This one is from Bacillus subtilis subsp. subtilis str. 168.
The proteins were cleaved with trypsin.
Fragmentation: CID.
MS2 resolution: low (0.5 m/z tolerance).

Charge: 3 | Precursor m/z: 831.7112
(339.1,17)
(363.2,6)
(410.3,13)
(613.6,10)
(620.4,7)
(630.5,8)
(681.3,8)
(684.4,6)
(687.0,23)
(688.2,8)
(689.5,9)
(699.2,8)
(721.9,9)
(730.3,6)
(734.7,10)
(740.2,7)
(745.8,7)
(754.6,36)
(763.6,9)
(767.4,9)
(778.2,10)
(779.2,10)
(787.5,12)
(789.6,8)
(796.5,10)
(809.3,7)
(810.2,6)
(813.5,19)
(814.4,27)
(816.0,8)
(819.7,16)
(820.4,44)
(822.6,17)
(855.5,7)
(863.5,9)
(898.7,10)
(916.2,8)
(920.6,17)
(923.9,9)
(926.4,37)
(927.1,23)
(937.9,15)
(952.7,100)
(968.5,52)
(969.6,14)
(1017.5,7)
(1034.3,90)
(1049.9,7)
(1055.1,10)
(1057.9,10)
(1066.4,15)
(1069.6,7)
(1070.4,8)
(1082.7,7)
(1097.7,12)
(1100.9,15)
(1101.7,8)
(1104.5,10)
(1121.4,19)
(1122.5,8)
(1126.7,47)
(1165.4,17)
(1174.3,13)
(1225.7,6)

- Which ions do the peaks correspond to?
  363.2 [y3 +SEK], 620.4 [y5 +EQ], 863.5 [y7 +NE], 920.6 [y8 +G], 1034.3 [y9 +N], 1121.4 [y10 +S], 699.2 [y12²⁺ +QF], 763.6 [y13²⁺ +E], 819.7 [y14²⁺ +I], 968.5 [b9], 1097.7 [b10 +E], 1225.7 [b11 +Q], 613.6 [b11²⁺], 687.0 [b12²⁺ +F], 730.3 [b13²⁺ +S], 787.5 [b14²⁺ +N], 816.0 [b15²⁺ +G], 937.9 [b17²⁺ +NE], 1066.4 [b19²⁺ +EQ], 1174.3 [b21²⁺ +SE], 1017.5 [y9-NH3], 1104.5 [y10-NH3], 754.6 [y13-H2O²⁺], 1069.6 [a10], 969.6 [b9+i], 1122.5 [y10+i]

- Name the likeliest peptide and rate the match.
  {"ATEHITMAIEQFSNGNEEQSEK": "confident, 99%"}

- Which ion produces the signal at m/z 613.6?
  The peak at m/z 613.6 is assigned to b11²⁺, which represents the first 11 residues (ATEHITMAIEQ), charge 2+.

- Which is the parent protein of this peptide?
  Methyl-accepting chemotaxis protein McpB (mcpB, P39215), residues 382 to 403.

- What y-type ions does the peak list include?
  y3, y5, y7, y8, y9, y10, y12, y13 and y14.

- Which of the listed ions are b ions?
  b9, b10, b11, b12, b13, b14, b15, b17, b19 and b21.